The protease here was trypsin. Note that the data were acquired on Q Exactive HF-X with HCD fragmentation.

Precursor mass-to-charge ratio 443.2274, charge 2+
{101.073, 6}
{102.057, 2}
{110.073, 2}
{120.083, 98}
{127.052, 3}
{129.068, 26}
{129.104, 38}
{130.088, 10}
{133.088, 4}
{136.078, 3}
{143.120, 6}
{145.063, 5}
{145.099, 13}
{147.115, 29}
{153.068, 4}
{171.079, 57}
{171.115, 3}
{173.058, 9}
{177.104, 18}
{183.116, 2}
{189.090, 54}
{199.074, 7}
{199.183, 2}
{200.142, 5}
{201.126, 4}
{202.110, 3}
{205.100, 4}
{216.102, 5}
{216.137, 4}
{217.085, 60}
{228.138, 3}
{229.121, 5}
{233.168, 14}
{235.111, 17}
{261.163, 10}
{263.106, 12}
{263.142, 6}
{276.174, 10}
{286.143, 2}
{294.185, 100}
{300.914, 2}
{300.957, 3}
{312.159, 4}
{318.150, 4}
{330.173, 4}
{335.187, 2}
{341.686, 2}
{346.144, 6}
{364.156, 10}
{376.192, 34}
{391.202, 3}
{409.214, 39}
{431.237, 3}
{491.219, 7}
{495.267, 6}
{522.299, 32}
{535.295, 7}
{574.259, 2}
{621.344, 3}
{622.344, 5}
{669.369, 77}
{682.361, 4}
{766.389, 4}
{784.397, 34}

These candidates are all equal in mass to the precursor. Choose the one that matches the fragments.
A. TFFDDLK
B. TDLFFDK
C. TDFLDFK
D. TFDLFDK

It's C: TDFLDFK. A count of matched b and y ions gives 2 for A, 6 for B, 9 for C and 5 for D.

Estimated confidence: secure
Peak labels:
mz,ion
294.19,y2
120.08,immonium F
669.37,y5
217.09,b2
189.09,a2
409.21,y3
129.10,y1-18
784.40,y6
376.19,DFL internal
522.30,y4
147.12,y1
235.11,DF-28 internal
233.17,FL-28 internal
263.11,DF internal
276.17,y2-18
261.16,FL internal
364.16,b3
130.09,y1-17
199.07,b2-18
491.22,DFLD internal
346.14,b3-18
229.12,LD internal
766.39,y6-18
201.13,LD-28 internal
391.20,y3-18
335.19,y5(2+)
574.26,b5-18